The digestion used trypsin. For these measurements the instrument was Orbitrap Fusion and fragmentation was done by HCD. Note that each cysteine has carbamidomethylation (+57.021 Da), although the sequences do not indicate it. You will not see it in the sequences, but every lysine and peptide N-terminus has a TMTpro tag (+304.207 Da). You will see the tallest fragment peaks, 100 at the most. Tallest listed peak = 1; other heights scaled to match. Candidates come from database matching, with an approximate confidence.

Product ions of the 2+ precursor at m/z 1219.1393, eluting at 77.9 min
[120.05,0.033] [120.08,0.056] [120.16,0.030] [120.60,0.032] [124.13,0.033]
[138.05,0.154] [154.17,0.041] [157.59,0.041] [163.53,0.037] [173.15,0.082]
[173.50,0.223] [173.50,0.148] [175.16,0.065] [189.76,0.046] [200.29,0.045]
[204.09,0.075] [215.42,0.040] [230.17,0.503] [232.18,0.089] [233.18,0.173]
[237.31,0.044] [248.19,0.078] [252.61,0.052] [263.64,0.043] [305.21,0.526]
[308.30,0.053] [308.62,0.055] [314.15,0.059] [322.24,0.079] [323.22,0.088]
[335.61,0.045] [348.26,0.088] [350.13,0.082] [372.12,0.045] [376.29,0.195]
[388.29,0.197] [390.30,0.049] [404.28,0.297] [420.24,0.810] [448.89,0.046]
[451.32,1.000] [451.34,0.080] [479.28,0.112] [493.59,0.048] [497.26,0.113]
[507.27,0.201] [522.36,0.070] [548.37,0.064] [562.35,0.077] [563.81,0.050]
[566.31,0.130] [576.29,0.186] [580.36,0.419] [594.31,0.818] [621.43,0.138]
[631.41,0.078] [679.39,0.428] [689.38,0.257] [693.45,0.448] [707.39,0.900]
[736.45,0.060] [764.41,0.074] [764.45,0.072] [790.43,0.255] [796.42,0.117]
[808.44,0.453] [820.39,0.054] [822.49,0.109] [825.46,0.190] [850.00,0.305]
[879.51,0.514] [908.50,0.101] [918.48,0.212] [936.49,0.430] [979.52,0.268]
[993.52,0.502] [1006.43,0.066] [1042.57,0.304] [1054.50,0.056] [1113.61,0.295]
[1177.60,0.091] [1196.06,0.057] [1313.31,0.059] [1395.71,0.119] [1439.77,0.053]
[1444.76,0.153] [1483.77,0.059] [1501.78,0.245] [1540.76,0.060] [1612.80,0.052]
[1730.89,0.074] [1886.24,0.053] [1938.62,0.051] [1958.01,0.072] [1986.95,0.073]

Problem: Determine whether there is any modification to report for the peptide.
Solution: Nope.

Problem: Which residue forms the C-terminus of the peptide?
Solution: K = lysine.

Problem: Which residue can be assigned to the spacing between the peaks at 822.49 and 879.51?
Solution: A difference of 57.02 is observed; it matches glycine (G), residue mass 57.02.

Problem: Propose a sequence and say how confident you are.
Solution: DSSITQGPSFAYGELEK [high]

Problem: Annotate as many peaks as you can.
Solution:
y(1) 451.32
b(4) 707.39
b(3) 594.31
b(1) 420.24
intact tag 305.21
y(5) 879.51
b(7) 993.52
b(5) 808.44
y(3) 693.45
b(6) 936.49
a(4) 679.39
y(2) 580.36
y(6) 1042.57
y(7) 1113.61
b(4)-H2O 689.38
b(5)-H2O 790.43
y(11) 1501.78
b(6)-H2O 918.48
b(2) 507.27
b(3)-H2O 576.29
y(10) 1444.76
a(3) 566.31
b(11) 1395.71
a(2) 479.28
y(4) 822.49
a(6) 908.50
b(9) 1177.60
int. YGE 350.13
y(2)-H2O 562.35
y(13) 1730.89
b(16) 1986.95
b(12)-H2O 1540.76
y(11)-H2O 1483.77
imm F 120.08

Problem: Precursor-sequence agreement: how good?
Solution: With a calculated m/z of 1219.1408, the error comes to -1.2 ppm.

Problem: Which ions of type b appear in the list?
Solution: b1, b2, b3, b4, b5, b6, b7, b9, b11 and b16.

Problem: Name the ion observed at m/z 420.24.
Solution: m/z: 420.24 | Ion: b(1) | Description: the first residue (D), charge 1+